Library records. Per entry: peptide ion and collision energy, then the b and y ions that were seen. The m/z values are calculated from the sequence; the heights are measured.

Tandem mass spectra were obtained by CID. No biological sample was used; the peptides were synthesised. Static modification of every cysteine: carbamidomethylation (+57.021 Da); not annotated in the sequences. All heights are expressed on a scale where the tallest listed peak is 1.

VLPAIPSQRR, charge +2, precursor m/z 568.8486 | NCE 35
- 175.119 (0.024) (y1)
- 213.160 (0.017) (b2)
- 310.213 (0.019) (b3)
- 322.185 (0.058) (y5^2)
- 331.220 (0.004) (y2)
- 378.727 (0.027) (y6^2)
- 381.250 (0.067) (b4)
- 414.246 (0.013) (y7^2)
- 459.279 (0.005) (y3)
- 462.772 (1.000) (y8^2)
- 494.334 (0.034) (b5)
- 519.314 (0.082) (y9^2)
- 546.311 (0.037) (y4)
- 591.386 (0.001) (b6)
- 643.363 (0.201) (y5)
- 678.419 (0.004) (b7)
- 756.448 (0.016) (y6)
- 806.477 (0.003) (b8)
- 827.485 (0.018) (y7)
- 924.537 (0.075) (y8)
- 962.578 (0.045) (b9)
- 1037.621 (0.001) (y9)

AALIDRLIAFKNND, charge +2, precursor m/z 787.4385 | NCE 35
- 248.088 (0.007) (y2)
- 256.166 (0.028) (b3)
- 362.131 (0.080) (y3)
- 369.250 (0.009) (b4)
- 377.235 (0.002) (b7^2)
- 411.211 (0.005) (y7^2)
- 469.295 (0.013) (b9^2)
- 484.277 (0.045) (b5)
- 490.226 (0.338) (y4)
- 542.829 (0.008) (b10^2)
- 545.804 (0.099) (y9^2)
- 603.317 (0.048) (y10^2)
- 606.877 (0.016) (b11^2)
- 637.294 (0.317) (y5)
- 640.378 (0.100) (b6)
- 659.859 (0.034) (y11^2)
- 663.898 (0.387) (b12^2)
- 708.331 (0.478) (y6)
- 716.401 (0.091) (y12^2)
- 720.920 (0.232) (b13^2)
- 751.920 (0.021) (y13^2)
- 753.462 (0.158) (b7)
- 821.415 (0.056) (y7)
- 866.546 (1.000) (b8)
- 934.499 (0.033) (y8)
- 937.583 (0.823) (b9)
- 1084.651 (0.973) (b10)
- 1090.600 (0.160) (y9)
- 1205.627 (0.078) (y10)
- 1212.746 (0.448) (b11)
- 1318.711 (0.028) (y11)
- 1326.789 (0.012) (b12)
- 1431.795 (0.004) (y12)
- 1440.832 (0.001) (b13)

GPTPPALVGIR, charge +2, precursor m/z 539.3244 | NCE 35
- 155.081 (0.002) (b2)
- 175.119 (0.006) (y1)
- 256.129 (0.062) (b3)
- 279.192 (0.003) (y5^2)
- 288.203 (0.003) (y2)
- 345.224 (0.036) (y3)
- 353.182 (0.005) (b4)
- 363.237 (0.022) (y7^2)
- 411.763 (1.000) (y8^2)
- 444.293 (0.024) (y4)
- 450.235 (0.001) (b5)
- 462.287 (0.087) (y9^2)
- 510.814 (0.009) (y10^2)
- 521.272 (0.022) (b6)
- 557.377 (0.010) (y5)
- 628.414 (0.017) (y6)
- 634.356 (0.013) (b7)
- 725.467 (0.108) (y7)
- 733.424 (0.029) (b8)
- 790.446 (0.002) (b9)
- 822.520 (0.265) (y8)
- 903.530 (0.012) (b10)
- 923.567 (0.047) (y9)

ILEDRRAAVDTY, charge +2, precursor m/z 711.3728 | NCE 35
- 227.175 (0.007) (b2)
- 283.129 (0.005) (y2)
- 356.218 (0.005) (b3)
- 392.227 (0.005) (b6^2)
- 398.156 (0.003) (y3)
- 398.203 (0.003) (y7^2)
- 427.746 (0.006) (b7^2)
- 463.264 (0.014) (b8^2)
- 471.245 (0.010) (b4)
- 476.254 (0.269) (y8^2)
- 497.224 (0.002) (y4)
- 512.799 (0.026) (b9^2)
- 533.767 (0.049) (y9^2)
- 568.261 (0.001) (y5)
- 570.312 (1.000) (b10^2)
- 598.289 (0.022) (y10^2)
- 620.836 (0.035) (b11^2)
- 627.346 (0.009) (b5)
- 639.298 (0.001) (y6)
- 654.831 (0.011) (y11^2)
- 783.447 (0.007) (b6)
- 795.400 (0.012) (y7)
- 854.484 (0.003) (b7)
- 925.521 (0.001) (b8)
- 951.501 (0.012) (y8)
- 1024.590 (0.001) (b9)
- 1066.528 (0.001) (y9)
- 1139.617 (0.001) (b10)
- 1195.570 (0.001) (y10)
- 1240.664 (0.001) (b11)

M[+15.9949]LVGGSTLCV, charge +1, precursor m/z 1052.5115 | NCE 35
- 360.195 (0.043) (b3)
- 391.201 (0.030) (y3)
- 417.217 (0.022) (b4)
- 474.238 (0.095) (b5)
- 492.249 (0.045) (y4)
- 561.270 (0.135) (b6)
- 579.281 (0.074) (y5)
- 636.302 (0.073) (y6)
- 662.318 (0.130) (b7)
- 693.324 (1.000) (y7)
- 775.402 (0.604) (b8)
- 792.392 (0.489) (y8)
- 905.476 (0.010) (y9)
- 935.432 (0.585) (b9)

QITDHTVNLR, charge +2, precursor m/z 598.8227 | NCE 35
- 175.119 (0.267) (y1)
- 242.150 (0.297) (b2)
- 288.203 (0.083) (y2)
- 298.145 (0.157) (b5^2)
- 343.198 (0.162) (b3)
- 348.669 (0.017) (b6^2)
- 370.214 (0.350) (y6^2)
- 398.203 (0.126) (b7^2)
- 402.246 (0.189) (y3)
- 455.225 (0.165) (b8^2)
- 458.225 (0.219) (b4)
- 478.251 (0.661) (y8^2)
- 501.314 (0.557) (y4)
- 511.767 (0.117) (b9^2)
- 602.362 (0.079) (y5)
- 696.331 (0.202) (b6)
- 739.421 (1.000) (y6)
- 795.400 (0.109) (b7)
- 854.448 (0.324) (y7)
- 909.442 (0.090) (b8)
- 955.496 (0.794) (y8)
- 1022.527 (0.168) (b9)
- 1068.580 (0.155) (y9)

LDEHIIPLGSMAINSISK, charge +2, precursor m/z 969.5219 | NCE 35
- 347.229 (0.006) (y3)
- 358.161 (0.001) (b3)
- 434.261 (0.013) (y4)
- 495.220 (0.092) (b4)
- 504.263 (0.001) (y10^2)
- 538.293 (0.002) (b10^2)
- 548.304 (0.025) (y5)
- 603.813 (0.001) (b11^2)
- 608.304 (0.371) (b5)
- 609.332 (0.095) (y12^2)
- 639.332 (0.005) (b12^2)
- 661.388 (0.013) (y6)
- 665.874 (0.003) (y13^2)
- 695.874 (0.003) (b13^2)
- 721.388 (0.564) (b6)
- 722.416 (0.149) (y14^2)
- 732.425 (0.017) (y7)
- 752.895 (0.002) (b14^2)
- 790.945 (0.031) (y15^2)
- 796.411 (0.018) (b15^2)
- 818.441 (0.011) (b7)
- 852.953 (0.018) (b16^2)
- 863.466 (0.021) (y8)
- 896.469 (0.016) (b17^2)
- 931.525 (0.040) (b8)
- 950.498 (0.024) (y9)
- 988.546 (0.012) (b9)
- 1007.519 (0.055) (y10)
- 1075.578 (0.009) (b10)
- 1120.603 (0.017) (y11)
- 1206.619 (0.008) (b11)
- 1217.656 (1.000) (y12)
- 1277.656 (0.022) (b12)
- 1330.740 (0.330) (y13)
- 1390.740 (0.042) (b13)
- 1443.824 (0.051) (y14)
- 1504.783 (0.014) (b14)
- 1580.883 (0.002) (y15)
- 1591.815 (0.008) (b15)
- 1704.899 (0.020) (b16)
- 1791.931 (0.006) (b17)